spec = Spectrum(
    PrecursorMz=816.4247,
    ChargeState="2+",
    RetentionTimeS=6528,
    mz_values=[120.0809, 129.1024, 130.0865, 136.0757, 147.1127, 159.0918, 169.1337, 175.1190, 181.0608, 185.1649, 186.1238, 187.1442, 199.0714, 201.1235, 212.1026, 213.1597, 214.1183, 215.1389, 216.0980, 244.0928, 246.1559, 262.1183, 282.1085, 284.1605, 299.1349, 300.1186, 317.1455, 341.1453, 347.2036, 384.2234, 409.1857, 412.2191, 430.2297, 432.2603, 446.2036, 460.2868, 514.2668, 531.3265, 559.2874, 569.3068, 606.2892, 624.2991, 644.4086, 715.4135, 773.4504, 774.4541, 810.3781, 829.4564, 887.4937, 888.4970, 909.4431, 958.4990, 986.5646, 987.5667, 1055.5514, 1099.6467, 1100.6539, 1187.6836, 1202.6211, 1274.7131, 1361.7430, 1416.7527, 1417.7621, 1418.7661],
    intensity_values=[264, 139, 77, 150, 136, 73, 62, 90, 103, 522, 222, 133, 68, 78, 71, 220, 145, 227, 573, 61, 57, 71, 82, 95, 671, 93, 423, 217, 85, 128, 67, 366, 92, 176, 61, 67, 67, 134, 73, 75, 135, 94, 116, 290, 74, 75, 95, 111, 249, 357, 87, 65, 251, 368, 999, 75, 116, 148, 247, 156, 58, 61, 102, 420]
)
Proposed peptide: SQTLFPENPSVWVK, 99%
Molecular formula: C76H114N18O22
Calculated monoisotopic mass: 1630.8355 Da
Bond coverage: 10 of 13
Observed mass: 1630.835 Da
Labelled peaks:
120.0809  F immonium
129.1024  y1-H2O
130.0865  y1-NH3
147.1127  y1
159.0918  W immonium
187.1442  TL-CO internal
199.0714  b2-NH3
212.1026  NP internal
215.1389  TL internal
216.0980  b2
244.0928  EN internal
284.1605  PSV internal
299.1349  b3-H2O
300.1186  b3-NH3
317.1455  b3
341.1453  PEN internal
412.2191  b4-H2O
430.2297  b4
432.2603  y3
531.3265  y4
559.2874  b5-H2O
569.3068  PSVWV internal
624.2991  PENPSV internal
715.4135  y6
829.4564  y7
958.4990  y8
1055.5514  y9
1202.6211  y10
1416.7527  y12
Likely interfering peptide: VIGSSSLVNELALTAR [z=2] - y1 175.1190, b2 213.1597, y2 246.1559, y3 347.2036, y4 460.2868, y6 644.4086, y7 773.4504, y8 887.4937, y9 986.5646, y10 1099.6467, y14 1417.7621

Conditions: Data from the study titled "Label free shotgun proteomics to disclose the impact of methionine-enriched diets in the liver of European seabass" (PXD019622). In terms of species, the sample is from Dicentrarchus labrax. Conditions of this sample: material: liver; time: 85 days of feeding. Digest: trypsin. Acquisition was done on Q Exactive.